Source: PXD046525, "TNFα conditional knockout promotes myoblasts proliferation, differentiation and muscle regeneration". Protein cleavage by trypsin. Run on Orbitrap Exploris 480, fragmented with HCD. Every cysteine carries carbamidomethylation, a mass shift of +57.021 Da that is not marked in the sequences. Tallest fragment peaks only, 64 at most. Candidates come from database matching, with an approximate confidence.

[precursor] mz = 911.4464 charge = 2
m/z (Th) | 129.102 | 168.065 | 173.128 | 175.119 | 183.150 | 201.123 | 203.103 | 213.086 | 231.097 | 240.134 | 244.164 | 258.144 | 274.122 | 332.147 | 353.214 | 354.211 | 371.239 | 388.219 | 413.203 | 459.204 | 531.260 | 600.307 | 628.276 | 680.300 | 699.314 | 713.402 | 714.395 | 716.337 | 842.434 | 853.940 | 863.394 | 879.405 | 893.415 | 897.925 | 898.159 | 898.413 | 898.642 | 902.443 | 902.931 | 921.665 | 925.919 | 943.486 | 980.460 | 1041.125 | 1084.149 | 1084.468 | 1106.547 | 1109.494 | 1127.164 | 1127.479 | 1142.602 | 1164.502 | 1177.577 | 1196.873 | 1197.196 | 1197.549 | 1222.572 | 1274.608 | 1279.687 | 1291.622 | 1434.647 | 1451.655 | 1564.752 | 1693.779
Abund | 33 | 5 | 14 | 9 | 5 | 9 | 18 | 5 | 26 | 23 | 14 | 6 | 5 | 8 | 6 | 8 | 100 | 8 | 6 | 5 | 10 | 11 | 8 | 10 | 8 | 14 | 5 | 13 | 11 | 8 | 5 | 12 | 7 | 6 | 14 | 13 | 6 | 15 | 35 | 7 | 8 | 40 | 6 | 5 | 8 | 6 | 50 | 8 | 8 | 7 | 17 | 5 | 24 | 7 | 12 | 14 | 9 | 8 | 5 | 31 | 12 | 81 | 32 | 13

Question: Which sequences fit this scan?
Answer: KEICNAYTELNDPVR [0.99]

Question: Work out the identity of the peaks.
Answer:
y1 175.119
int. TE-CO 203.103
int. DP 213.086
int. TE 231.097
b2-H2O 240.134
b2 258.144
int. IC 274.122
b3-H2O 353.214
y3-NH3 354.211
y3 371.239
y7-NH3 2+ 413.203
int. ICNA 459.204
b4 531.260
y5 600.307
b5-NH3 628.276
b6-NH3 699.314
y6 713.402
b6 716.337
y7 842.434
b7 879.405
parent-H2O 2+ 902.443
parent-NH3 2+ 902.931
y8 943.486
b8 980.460
y9 1106.547
b9 1109.494
y10 1177.577
b10 1222.572
y11-NH3 1274.608
y11 1291.622
b12-NH3 1434.647
b12 1451.655
y13 1564.752
y14 1693.779

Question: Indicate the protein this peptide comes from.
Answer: Lysine--tRNA ligase (Kars1, Q99MN1), residues 491 to 505.

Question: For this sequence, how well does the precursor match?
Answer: Error in ppm: +3.0 (calculated m/z 911.4436).